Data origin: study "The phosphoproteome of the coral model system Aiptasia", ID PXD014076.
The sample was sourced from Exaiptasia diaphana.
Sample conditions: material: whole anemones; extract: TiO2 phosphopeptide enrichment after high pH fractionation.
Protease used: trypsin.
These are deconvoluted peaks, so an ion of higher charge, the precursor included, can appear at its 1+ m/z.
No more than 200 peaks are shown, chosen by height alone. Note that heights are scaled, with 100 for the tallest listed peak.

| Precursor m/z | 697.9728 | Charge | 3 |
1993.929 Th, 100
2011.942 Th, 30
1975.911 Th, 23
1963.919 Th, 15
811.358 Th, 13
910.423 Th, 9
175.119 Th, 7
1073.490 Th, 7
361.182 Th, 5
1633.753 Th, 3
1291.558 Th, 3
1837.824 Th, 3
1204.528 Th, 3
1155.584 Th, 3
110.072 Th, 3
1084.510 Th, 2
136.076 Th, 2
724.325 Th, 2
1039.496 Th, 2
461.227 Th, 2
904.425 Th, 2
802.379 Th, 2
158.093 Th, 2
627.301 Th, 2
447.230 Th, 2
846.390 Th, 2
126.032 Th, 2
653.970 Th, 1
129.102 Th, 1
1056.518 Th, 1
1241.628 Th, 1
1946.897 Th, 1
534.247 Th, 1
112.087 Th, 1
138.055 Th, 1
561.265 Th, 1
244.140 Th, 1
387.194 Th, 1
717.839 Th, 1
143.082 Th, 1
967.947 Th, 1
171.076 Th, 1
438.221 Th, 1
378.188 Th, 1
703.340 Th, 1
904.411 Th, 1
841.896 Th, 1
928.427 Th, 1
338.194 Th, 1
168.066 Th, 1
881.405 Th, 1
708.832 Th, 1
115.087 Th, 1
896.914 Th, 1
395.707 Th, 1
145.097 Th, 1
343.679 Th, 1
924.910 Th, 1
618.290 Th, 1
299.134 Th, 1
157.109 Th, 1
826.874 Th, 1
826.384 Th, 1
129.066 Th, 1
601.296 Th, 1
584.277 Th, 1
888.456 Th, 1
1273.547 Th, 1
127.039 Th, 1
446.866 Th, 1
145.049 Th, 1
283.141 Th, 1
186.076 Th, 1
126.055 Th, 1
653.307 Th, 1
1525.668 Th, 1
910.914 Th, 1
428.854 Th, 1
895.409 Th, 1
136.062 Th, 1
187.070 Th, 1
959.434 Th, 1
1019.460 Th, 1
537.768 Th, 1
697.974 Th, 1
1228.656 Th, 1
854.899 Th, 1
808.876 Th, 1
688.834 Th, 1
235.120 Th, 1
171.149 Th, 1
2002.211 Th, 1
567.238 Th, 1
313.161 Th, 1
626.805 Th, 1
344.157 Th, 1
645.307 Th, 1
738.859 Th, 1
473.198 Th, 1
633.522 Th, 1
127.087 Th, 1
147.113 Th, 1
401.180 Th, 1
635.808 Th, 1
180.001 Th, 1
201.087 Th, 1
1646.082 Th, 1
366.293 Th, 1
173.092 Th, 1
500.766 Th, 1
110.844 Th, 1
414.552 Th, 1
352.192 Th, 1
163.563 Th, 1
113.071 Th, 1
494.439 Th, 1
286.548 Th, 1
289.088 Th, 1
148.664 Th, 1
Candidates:
- RS[+79.9663]SRPHSMYVSYAEGER | 50%
- RSS[+79.9663]RPHSMYVSYAEGER | 45%
Source protein: Uncharacterized protein (A0A913XQA7)
Location: 2652-2668
Measured neutral mass: 2090.897 Da
Fragment annotation, assuming the first:
| m/z | ion |
|---|---|
| 110.07 | immonium H |
| 112.09 | immonium R-NH3 |
| 136.08 | immonium Y |
| 157.11 | y1-H2O |
| 158.09 | y1-NH3 |
| 175.12 | y1 |
| 313.16 | b3-H3PO4 |
| 344.16 | y3-NH3 |
| 352.19 | b6-H3PO4^2 |
| 361.18 | y3 |
| 395.71 | b7-H3PO4^2 |
| 401.18 | b6^2 |
| 461.23 | b8-H3PO4^2 |
| 473.20 | y4-NH3 |
| 561.27 | y5 |
| 567.24 | b4 |
| 635.81 | b11-H3PO4^2 |
| 697.97 | precursor^3 |
| 724.33 | y6 |
| 811.36 | y7 |
| 910.42 | y8 |
| 1073.49 | y9 |
| 1084.51 | b9-H3PO4 |
| 1204.53 | y10 |
| 1273.55 | y11-H2O |
| 1291.56 | y11 |
| 1525.67 | y13 |
| 1633.75 | b14-H3PO4 |
| 1837.82 | y16-H3PO4 |